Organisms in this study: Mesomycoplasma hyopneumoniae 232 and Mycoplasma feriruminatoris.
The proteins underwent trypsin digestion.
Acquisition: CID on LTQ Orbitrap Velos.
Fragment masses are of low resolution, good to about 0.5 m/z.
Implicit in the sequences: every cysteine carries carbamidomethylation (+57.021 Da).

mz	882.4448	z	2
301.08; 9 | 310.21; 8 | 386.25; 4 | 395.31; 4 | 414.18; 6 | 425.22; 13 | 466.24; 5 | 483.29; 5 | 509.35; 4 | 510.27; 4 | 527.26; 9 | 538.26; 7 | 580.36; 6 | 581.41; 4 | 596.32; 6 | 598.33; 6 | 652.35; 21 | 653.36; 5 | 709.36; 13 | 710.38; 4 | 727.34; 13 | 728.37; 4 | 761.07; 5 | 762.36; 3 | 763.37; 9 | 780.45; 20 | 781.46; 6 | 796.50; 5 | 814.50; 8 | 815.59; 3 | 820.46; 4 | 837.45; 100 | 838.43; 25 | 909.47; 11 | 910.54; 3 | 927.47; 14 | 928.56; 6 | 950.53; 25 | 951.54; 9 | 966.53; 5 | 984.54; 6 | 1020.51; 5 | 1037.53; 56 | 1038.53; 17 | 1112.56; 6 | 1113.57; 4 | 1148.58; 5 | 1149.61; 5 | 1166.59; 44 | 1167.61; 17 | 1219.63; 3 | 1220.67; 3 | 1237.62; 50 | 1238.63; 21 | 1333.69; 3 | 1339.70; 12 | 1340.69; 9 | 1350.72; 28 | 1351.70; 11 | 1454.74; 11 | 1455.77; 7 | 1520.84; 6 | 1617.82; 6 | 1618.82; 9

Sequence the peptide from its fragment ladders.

Precursor neutral mass is 1762.875 Da (m/z 882.4448, charge state 2+).

y series, C-terminal end first, starting from the mass of water plus a proton (19.018):
y2 310.21: +291.19 = possibly C(+57.02) + M, or K/Q + Y (order not shown)
y3 425.22: +115.01 = D
y4 538.26: +113.04 = L/I
y5 652.35: +114.09 = N
y6 780.45: +128.10 = K/Q
y7 837.45: +57.00 = G
y8 950.53: +113.08 = L/I
y9 1037.53: +87.00 = S
y10 1166.59: +129.06 = E
y11 1237.62: +71.03 = A
y12 1350.72: +113.10 = L/I
y14 1520.84: +170.12 = possibly A + V, or G + L/I (order not shown)
Final y -> MH+: 243.04 = possibly D + K/Q, or E + N, or G + W, or R + S (order not shown)

The b ions, taken from the N-terminus, build up from a proton (1.007):
b? 301.08: +300.07 = possibly H + Y, or N + W (order not shown)
b? 414.18: +113.10 = L/I
b? 527.26: +113.08 = L/I
b? 598.33: +71.07 = A
b? 727.34: +129.01 = E
b? 814.50: +87.16 = S
b? 927.47: +112.97 = L/I
b? 984.54: +57.07 = G
b? 1112.56: +128.02 = K/Q
b? 1339.70: +227.14 = possibly A + R, or K/Q + V, or L/I + N (order not shown)
b? 1454.74: +115.04 = D
b? 1617.82: +163.08 = Y
(MH+ - H2O) less the final b ion: 128.05 = K/Q

From b 301.08, y 1520.84 and the neutral mass: 57.03 = G

These singly charged ions give only part of the sequence: <gap 243.04>GLLAESLG(K/Q)NLDY(K/Q). Leu and Ile weigh the same, so both are written L.

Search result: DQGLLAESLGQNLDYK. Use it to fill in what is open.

DQ weighs 243.086, for the gap of 243.04.
Total: 1762.874 Da calculated, 1762.875 Da from the precursor.

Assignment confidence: very strong, 99%
Peaks accounted for:
mz,ion
301.08,b3
310.21,y2
386.25,a4
414.18,b4
425.22,y3
509.35,b5-18
527.26,b5
538.26,y4
580.36,b6-18
598.33,b6
652.35,y5
653.36,y5 M+1
709.36,b7-18
727.34,b7
728.37,b7 M+1
761.07,y14(2+)
762.36,y6-18
763.37,y6-17
780.45,y6
781.46,y6 M+1
796.50,b8-18
814.50,b8
815.59,b8 M+1
820.46,y7-17
837.45,y7
838.43,y7 M+1
909.47,b9-18
927.47,b9
928.56,b9 M+1
950.53,y8
951.54,y8 M+1
966.53,b10-18
984.54,b10
1020.51,y9-17
1037.53,y9
1038.53,y9 M+1
1112.56,b11
1113.57,b11 M+1
1148.58,y10-18
1166.59,y10
1167.61,y10 M+1
1219.63,y11-18
1237.62,y11
1238.63,y11 M+1
1333.69,y12-17
1339.70,b13
1340.69,b13 M+1
1350.72,y12
1351.70,y12 M+1
1454.74,b14
1455.77,b14 M+1
1520.84,y14
1617.82,b15